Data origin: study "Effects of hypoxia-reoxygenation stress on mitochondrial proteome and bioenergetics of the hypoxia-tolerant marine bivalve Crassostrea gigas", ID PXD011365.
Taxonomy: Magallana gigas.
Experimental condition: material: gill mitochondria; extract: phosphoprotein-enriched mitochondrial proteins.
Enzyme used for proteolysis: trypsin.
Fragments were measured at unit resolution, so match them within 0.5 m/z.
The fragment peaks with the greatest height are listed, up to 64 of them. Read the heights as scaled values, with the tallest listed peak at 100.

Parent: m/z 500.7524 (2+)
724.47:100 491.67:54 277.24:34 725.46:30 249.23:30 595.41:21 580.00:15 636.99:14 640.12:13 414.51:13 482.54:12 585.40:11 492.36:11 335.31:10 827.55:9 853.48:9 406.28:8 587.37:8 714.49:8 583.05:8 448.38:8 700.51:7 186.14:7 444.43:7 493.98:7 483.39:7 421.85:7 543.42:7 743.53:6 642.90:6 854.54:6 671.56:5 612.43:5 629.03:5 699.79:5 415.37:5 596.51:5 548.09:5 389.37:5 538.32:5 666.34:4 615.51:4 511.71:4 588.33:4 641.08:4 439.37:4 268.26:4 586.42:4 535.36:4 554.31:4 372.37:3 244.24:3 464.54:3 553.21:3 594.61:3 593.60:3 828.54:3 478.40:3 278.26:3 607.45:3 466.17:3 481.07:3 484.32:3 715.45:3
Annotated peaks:
| m/z | ion |
|---|---|
| 335.31 | y3 |
| 448.38 | y4 |
| 595.41 | y5 |
| 724.47 | y6 |
| 853.48 | y7 |
| 277.24 | b2 |
| 406.28 | b3 |
| 666.34 | b5 |
| 535.36 | b4-H2O |
| 249.23 | a2 |
| 491.67 | precursor-H2O++ |
| 596.51 | y5 isotope |
| 725.46 | y6 isotope |
Candidate sequences:
#1 FEEFLSTK | 99%
Formula: C47H69N9O15
Matched intensity: 51%
Bond coverage: 5 of 7
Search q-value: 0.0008